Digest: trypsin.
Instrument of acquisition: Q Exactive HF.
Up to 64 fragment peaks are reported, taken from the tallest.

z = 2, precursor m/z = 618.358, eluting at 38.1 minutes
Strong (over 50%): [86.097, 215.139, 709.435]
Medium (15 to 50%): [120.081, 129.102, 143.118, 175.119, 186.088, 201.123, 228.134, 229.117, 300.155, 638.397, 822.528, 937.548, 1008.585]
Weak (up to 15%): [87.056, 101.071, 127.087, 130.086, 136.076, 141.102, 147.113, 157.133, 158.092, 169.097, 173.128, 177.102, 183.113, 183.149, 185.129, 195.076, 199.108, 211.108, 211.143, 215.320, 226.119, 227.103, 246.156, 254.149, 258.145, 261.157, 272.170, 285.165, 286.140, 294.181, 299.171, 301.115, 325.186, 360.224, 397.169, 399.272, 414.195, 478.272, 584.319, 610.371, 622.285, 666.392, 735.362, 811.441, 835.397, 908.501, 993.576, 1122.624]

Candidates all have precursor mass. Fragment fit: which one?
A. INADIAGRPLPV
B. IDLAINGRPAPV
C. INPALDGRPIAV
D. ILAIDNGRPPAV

The answer is INADIAGRPLPV, option A. b and y ion matches: 12 for A, 3 for B, 4 for C and 1 for D.

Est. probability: 99%
Annotation: 215.139 y2 | 638.397 y6 | 709.435 y7 | 822.528 y8 | 937.548 y9 | 1008.585 y10 | 1122.624 y11 | 228.134 b2 | 299.171 b3 | 414.195 b4 | 811.441 b8 | 908.501 b9 | 211.108 b2-NH3 | 397.169 b4-NH3 | 157.133 int IA-CO | 158.092 int NA-CO | 183.149 int PL-CO | 185.129 int IA | 186.088 int NA | 201.123 int DI-CO | 211.143 int PL | 229.117 int DI | 285.165 int AGR | 300.155 int ADI | 301.115 int NAD | 86.097 imm(L/I) | 87.056 imm(N)